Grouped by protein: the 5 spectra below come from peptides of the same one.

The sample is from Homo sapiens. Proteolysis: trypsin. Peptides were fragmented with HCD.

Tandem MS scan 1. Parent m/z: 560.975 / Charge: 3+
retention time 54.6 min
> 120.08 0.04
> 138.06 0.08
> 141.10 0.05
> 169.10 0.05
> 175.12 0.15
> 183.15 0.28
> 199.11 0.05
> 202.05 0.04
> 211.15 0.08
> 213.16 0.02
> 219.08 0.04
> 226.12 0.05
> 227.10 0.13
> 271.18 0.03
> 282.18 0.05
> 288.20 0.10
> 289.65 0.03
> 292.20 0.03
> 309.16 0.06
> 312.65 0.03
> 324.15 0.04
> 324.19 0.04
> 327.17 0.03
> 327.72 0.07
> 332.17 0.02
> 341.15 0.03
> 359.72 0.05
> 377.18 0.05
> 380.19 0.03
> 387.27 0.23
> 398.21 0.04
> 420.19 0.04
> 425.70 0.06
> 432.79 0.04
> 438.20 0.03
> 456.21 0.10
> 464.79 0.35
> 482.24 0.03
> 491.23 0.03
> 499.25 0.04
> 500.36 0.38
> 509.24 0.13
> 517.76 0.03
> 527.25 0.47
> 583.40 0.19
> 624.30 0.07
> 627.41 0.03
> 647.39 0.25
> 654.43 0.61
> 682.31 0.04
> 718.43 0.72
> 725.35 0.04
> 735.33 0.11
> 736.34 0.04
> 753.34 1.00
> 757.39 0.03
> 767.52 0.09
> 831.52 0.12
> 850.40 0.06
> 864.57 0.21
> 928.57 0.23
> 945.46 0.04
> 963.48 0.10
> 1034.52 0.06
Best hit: APAGTEPEPIAM(+15.99)LVLR
Probability correct: 90%
Other contenders: PAAGTEPEPIAM(+15.99)LVLR (5%)
Ion assignments, assuming the first:
a2 141.10
b2 169.10
y1 175.12
internal PI-28 183.15
internal EP-28 199.11
internal PI 211.15
internal LV 213.16
internal AM(+15.99) 219.08
internal PAG 226.12
internal EP 227.10
y2-17 271.18
internal PIA 282.18
y2 288.20
internal PEP 324.15
internal PAGT 327.17
y6-64^2 327.72
internal IAM(+15.99) 332.17
y6^2 359.72
b5-18 380.19
y3 387.27
b5 398.21
y8-64^2 432.79
internal PAGTE 456.21
y8^2 464.79
a6 499.25
y4 500.36
b6-18 509.24
b6 527.25
y5-64 583.40
b7 624.30
y5 647.39
y6-64 654.43
y6 718.43
a8 725.35
b8-18 735.33
b8 753.34
y7-64 767.52
y7 831.52
b9 850.40
y8-64 864.57
y8 928.57
b10-18 945.46
b10 963.48
b11 1034.52

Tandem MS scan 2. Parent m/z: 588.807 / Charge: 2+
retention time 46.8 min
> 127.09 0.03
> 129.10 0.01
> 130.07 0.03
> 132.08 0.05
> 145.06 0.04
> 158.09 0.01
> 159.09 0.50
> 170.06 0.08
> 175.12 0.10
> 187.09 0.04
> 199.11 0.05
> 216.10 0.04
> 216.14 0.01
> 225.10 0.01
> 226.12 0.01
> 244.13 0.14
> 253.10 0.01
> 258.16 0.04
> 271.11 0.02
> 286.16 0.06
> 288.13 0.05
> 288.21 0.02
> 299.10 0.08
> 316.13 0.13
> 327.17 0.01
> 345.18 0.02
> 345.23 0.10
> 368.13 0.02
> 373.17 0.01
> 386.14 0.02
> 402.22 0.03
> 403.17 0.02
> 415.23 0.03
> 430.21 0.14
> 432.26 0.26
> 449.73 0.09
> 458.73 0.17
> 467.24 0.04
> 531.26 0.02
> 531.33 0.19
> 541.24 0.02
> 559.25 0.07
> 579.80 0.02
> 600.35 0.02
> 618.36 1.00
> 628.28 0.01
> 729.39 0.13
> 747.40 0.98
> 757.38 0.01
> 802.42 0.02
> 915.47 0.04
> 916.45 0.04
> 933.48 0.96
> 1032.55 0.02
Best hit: SGVWESVSGLR
Probability correct: 99%
Ion assignments:
b2 145.06
y1-17 158.09
immonium W 159.09
y1 175.12
a3 216.14
b3-18 226.12
b3 244.13
internal VW-28 258.16
internal VW 286.16
internal WE-28 288.13
y2 288.21
internal WE 316.13
y3 345.23
a4 402.22
internal WES 403.17
y4-17 415.23
b4 430.21
y4 432.26
y8-17^2 458.73
y8^2 467.24
a5 531.26
y5 531.33
b5-18 541.24
b5 559.25
p-18^2 579.80
y6-18 600.35
y6 618.36
b6-18 628.28
y7-18 729.39
y7 747.40
y8-18 915.47
y8-17 916.45
y8 933.48
y9 1032.55

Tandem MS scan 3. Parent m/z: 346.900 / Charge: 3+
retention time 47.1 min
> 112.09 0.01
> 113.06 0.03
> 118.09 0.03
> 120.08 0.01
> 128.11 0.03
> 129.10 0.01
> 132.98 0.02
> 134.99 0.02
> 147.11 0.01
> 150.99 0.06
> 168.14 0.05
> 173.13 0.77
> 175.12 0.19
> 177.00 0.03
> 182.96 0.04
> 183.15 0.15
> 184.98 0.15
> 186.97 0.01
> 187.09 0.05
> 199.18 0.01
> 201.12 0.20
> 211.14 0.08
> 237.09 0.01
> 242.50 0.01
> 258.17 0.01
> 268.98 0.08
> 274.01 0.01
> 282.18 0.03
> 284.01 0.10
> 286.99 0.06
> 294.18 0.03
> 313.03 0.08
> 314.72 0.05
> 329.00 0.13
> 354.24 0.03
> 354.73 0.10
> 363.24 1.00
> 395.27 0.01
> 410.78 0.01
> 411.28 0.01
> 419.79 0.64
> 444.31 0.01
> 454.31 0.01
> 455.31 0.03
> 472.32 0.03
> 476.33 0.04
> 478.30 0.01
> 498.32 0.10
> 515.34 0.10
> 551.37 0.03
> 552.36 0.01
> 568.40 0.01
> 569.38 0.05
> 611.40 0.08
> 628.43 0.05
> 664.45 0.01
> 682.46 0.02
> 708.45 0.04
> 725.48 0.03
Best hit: SLLPLALRR
Probability correct: 99%
Ion assignments:
immonium R-17 112.09
a2 173.13
y1 175.12
internal LP-28 183.15
b2 201.12
internal LP 211.14
y6^3 242.50
y4^2 258.17
internal PLA 282.18
y5^2 314.72
y6-17^2 354.73
y6^2 363.24
internal LPLA 395.27
y7-17^2 411.28
y7^2 419.79
y3 444.31
internal LALR 454.31
y8^2 476.33
y4-17 498.32
y4 515.34
internal PLALR 551.37
y5-17 611.40
y5 628.43
y6 725.48

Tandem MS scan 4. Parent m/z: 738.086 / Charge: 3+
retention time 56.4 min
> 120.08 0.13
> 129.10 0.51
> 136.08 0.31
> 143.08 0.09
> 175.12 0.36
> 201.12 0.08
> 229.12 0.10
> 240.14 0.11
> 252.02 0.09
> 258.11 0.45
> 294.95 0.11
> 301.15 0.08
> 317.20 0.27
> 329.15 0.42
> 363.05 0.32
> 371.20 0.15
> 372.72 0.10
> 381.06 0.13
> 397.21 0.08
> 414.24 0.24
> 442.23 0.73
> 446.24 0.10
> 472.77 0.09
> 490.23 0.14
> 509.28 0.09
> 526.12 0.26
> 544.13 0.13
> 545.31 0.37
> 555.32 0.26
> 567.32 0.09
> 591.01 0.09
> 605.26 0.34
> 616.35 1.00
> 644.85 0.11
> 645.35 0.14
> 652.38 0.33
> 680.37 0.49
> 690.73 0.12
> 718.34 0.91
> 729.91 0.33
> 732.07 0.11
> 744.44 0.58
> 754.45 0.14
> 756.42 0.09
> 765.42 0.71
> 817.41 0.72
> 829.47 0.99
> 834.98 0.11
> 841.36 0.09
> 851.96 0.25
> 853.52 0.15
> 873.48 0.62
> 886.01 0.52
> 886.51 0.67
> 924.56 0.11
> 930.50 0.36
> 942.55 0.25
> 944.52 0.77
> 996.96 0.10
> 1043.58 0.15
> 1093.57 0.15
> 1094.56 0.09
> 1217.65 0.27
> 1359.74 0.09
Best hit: AADALLKAVAASSVAEKAVEAAR
Probability correct: 99%
Ion assignments:
b2 143.08
y1 175.12
internal VE-28 201.12
internal VE 229.12
b3 258.11
a4 301.15
y3 317.20
b4 329.15
internal ADAL 371.20
y7^2 372.72
a5 414.24
b5 442.23
y4 446.24
y9^2 472.77
y5 545.31
b6 555.32
y6 616.35
y13^2 644.85
y13^2 13C 645.35
y20^3 652.38
y14^2 680.37
y21^3 690.73
y15^2 729.91
p-18^3 732.07
y7 744.44
b8 754.45
y16-18^2 756.42
y16^2 765.42
y17^2 829.47
b9 853.52
y8 873.48
y18^2 886.01
y18^2 13C 886.51
b10 924.56
y19^2 942.55
y9 944.52
y10 1043.58
y12 1217.65
y14 1359.74

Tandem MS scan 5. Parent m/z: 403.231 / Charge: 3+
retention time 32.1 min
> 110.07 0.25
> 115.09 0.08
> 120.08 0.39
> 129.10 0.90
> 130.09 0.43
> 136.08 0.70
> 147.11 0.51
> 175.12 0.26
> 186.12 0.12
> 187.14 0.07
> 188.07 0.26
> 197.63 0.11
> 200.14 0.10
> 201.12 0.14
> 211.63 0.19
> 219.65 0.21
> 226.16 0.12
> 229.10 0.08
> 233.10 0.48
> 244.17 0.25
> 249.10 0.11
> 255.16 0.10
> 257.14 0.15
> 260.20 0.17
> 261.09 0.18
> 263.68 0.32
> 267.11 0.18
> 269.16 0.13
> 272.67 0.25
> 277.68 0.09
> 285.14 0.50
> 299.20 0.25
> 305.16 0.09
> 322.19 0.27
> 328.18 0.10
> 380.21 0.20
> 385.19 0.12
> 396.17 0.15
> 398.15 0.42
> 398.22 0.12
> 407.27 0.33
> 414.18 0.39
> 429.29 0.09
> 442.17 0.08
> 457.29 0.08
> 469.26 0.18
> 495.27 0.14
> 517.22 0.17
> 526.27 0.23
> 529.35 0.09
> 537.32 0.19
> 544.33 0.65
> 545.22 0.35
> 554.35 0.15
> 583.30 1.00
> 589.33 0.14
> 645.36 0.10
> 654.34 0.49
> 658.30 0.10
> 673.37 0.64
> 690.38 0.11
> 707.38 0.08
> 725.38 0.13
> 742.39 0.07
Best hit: KRTPAAGGFFR
Probability correct: 99%
Ion assignments:
immonium F 120.08
y1 175.12
b5-17^2 269.16
b5^2 277.68
y2-17 305.16
y2 322.19
y3 469.26
y4 526.27
b5-17 537.32
b5 554.35
y5 583.30
y6 654.34
y7 725.38

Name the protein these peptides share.
Junctophilin-4 (JPH4, Q96JJ6).

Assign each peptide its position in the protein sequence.
SGVWESVSGLR (95-105), KRTPAAGGFFR (210-220), SLLPLALRR (345-353), AADALLKAVAASSVAEKAVEAAR (385-407), APAGTEPEPIAMLVLR (558-573).

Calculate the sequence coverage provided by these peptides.
70/628 residues (11%).